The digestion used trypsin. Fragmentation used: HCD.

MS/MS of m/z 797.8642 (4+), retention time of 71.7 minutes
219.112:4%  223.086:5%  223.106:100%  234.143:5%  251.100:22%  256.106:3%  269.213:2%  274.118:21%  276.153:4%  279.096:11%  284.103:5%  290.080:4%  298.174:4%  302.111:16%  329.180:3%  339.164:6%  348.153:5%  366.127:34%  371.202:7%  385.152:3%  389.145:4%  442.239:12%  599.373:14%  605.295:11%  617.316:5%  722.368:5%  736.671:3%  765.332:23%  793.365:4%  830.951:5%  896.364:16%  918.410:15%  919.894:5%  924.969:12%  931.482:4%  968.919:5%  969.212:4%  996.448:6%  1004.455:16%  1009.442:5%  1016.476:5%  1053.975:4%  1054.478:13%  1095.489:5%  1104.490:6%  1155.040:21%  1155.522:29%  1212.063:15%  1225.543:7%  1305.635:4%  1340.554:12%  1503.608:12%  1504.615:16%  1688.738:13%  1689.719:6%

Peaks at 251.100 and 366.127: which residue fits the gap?
gap=115.027; residue=aspartate (D); residue mass=115.027

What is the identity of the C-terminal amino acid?
K, that is, lysine.

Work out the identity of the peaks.
a2+ at 223.106; y2+ at 234.143; b2+ at 251.100; int(WS-H2O) at 256.106; int(WS) at 274.118; int(YD) at 279.096; int(DW) at 302.111; int(SQI) at 329.180; b3+ at 366.127; y3+ at 371.202; int(DWS) at 389.145; y4+ at 442.239; y5+ at 605.295; y19+++ at 736.671; y6+ at 765.332; precursor-H2O++++ at 793.365; y7+ at 896.364; y15++ at 918.410; y16++ at 968.919; y17++ at 1004.455; y8+ at 1009.442; y18++ at 1053.975; y19-H2O++ at 1095.489; y19++ at 1104.490; y20++ at 1155.040; y10+ at 1225.543; y11+ at 1340.554; y12+ at 1503.608; y12+ iso1 at 1504.615; y14+ at 1688.738

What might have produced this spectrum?
SYDWSQITTVATFGKYDSELMC[+57.0215]YAHSK - very strong, 99%

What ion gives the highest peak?
The peak at m/z 223.106 is a2+: the first 2 residues (SY), charge 1+, minus CO.

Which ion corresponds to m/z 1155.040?
m/z 1155.040 corresponds to y20++, i.e. the last 20 residues (TTVATFGKYDSELMCYAHSK), charge 2+.

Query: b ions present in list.
b2 and b3.

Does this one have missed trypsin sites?
n = 1; after K15.